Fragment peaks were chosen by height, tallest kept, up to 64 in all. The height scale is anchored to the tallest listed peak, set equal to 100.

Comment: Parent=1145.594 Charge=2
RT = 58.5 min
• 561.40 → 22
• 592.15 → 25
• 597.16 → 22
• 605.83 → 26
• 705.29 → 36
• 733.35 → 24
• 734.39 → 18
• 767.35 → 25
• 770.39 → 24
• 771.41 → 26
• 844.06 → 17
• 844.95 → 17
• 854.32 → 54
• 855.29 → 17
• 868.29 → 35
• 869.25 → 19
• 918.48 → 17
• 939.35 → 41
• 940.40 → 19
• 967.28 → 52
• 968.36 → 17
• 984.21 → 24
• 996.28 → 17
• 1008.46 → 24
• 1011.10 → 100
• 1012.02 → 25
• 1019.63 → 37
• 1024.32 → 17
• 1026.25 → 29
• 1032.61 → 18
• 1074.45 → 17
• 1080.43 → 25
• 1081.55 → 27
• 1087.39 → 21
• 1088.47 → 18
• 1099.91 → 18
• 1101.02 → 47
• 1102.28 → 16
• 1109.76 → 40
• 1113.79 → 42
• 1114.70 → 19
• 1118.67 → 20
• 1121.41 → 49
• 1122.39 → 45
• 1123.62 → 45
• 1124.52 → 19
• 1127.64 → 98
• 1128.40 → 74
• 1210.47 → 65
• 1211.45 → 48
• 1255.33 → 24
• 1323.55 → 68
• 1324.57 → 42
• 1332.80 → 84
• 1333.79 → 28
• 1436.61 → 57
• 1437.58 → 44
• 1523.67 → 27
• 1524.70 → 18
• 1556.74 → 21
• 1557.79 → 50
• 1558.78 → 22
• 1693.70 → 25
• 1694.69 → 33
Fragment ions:
mz,ion
597.16,y5
767.35,y7
854.32,y8
967.28,y9
1080.43,y10
592.15,b3
705.29,b4
868.29,b5
939.35,b6
1026.25,b7
1210.47,b9
1323.55,b10
1436.61,b11
1523.67,b12
1693.70,b14
1008.46,b7-H2O
1121.41,b8-H2O
855.29,y8 iso1
869.25,b5 iso1
940.40,b6 iso1
968.36,y9 iso1
1211.45,b9 iso1
1324.57,b10 iso1
1437.58,b11 iso1
1524.70,b12 iso1
Best candidate: (tmt)-MC(cam)ALYASLALLSGLSQEPH (99%)
Elemental formula: C98[13C]4H165N24[15N]O30S2; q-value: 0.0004; Stretches of unproven order: M1-A3, L8-A9, G13-L14, S15-H19

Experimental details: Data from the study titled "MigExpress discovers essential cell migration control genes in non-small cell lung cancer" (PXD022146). Taxonomy: Homo sapiens. Urea lysis, in-solution tryptic digestion, SepPAK cleanup, TMT10plex labelling, trimodal mixed-mode fractionation into 32 fractions; DDA multi-notch MS3 on Orbitrap Fusion Lumos, 1 h gradient per fraction. Recorded for this sample: material: cultured cells (cell lysate); medium: RPMI with 10% FBS. Protease: trypsin. The fragmentation method was CID, and the measurements were made on Orbitrap Fusion Lumos. Expect fragment mass errors of up to 0.5 m/z.